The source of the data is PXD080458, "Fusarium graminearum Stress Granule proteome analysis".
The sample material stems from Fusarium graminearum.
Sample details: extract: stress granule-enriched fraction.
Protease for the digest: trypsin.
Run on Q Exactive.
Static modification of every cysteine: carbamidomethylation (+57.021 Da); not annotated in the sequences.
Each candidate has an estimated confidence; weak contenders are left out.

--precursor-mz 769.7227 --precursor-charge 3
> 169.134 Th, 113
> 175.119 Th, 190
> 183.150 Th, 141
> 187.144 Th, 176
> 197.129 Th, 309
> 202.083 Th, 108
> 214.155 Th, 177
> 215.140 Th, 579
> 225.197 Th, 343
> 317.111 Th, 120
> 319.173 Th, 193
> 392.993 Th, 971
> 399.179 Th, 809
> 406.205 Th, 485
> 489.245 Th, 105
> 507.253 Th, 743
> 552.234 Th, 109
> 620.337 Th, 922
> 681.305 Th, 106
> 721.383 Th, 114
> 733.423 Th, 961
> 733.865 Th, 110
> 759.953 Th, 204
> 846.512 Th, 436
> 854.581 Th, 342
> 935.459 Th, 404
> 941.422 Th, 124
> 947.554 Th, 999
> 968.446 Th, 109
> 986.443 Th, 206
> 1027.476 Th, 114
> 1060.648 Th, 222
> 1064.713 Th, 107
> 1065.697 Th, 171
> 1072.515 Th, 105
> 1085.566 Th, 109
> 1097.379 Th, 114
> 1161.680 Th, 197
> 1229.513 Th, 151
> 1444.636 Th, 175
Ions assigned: 169.134 int PV-28, 175.119 y1, 197.129 int PV, 202.083 int SGG, 215.140 a2, 319.173 y3, 406.205 y4, 489.245 y5-18, 507.253 y5, 620.337 y6, 733.423 y7, 846.512 y8, 947.554 y9, 986.443 b11, 1060.648 y10, 1161.680 y11, 1229.513 b13-18
Interpretation: EISGGSSDGPVCTITLLLTSGSR - confident, 99%
Monoisotopic mass: 2306.1424 Da | Precursor error: +1.7 ppm | Intensity explained: 57%